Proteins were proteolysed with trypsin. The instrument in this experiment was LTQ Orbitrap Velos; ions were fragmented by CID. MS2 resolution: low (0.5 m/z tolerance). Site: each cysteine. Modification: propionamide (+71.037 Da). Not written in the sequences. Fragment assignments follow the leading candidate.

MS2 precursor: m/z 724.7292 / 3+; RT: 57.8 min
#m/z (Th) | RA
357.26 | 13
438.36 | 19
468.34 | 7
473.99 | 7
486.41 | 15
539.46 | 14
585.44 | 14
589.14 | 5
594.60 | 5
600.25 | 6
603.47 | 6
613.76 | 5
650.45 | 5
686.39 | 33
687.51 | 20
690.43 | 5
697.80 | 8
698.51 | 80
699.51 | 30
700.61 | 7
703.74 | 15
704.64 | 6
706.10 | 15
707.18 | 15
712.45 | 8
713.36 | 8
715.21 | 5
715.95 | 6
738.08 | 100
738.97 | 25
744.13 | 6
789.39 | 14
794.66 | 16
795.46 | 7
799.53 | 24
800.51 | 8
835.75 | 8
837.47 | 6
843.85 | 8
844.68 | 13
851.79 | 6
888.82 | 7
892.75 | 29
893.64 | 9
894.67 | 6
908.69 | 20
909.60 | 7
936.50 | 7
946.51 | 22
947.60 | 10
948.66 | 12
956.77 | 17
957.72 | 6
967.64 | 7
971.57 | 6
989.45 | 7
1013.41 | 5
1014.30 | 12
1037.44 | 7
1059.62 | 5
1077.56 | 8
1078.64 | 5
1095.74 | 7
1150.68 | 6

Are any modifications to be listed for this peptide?
Yes. Modification list: oxidation on M12.

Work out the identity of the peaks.
357.26 y3, 686.39 y6, 799.53 y7, 946.51 y8, 1077.56 y9, 603.47 y10++, 738.08 y13++, 892.75 y16++, 956.77 y17++, 698.51 b6, 967.64 b9, 1095.74 b10, 744.13 b13++, 908.69 b16++, 1059.62 y9-H2O, 486.41 y4 or b4, 539.46 y9++ or b10-H2O++, 585.44 y5 or b5, 794.66 b14++ or y14++, 843.85 y15++ or b15++, 699.51 b6 13C, 800.51 y7 13C, 947.60 y8 13C

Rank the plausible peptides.
FLKPVIPGDQMM[+15.9949]ITVEPIK
Est. probability: 0.98

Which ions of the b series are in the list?
b6, b9, b10, b13 and b16.

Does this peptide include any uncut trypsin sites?
Missed cleavages: none.

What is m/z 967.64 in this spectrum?
Peak m/z 967.64 -> b9: the first 9 residues (FLKPVIPGD), charge 1+.

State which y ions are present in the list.
y3, y6, y7, y8, y9, y10, y13, y16 and y17.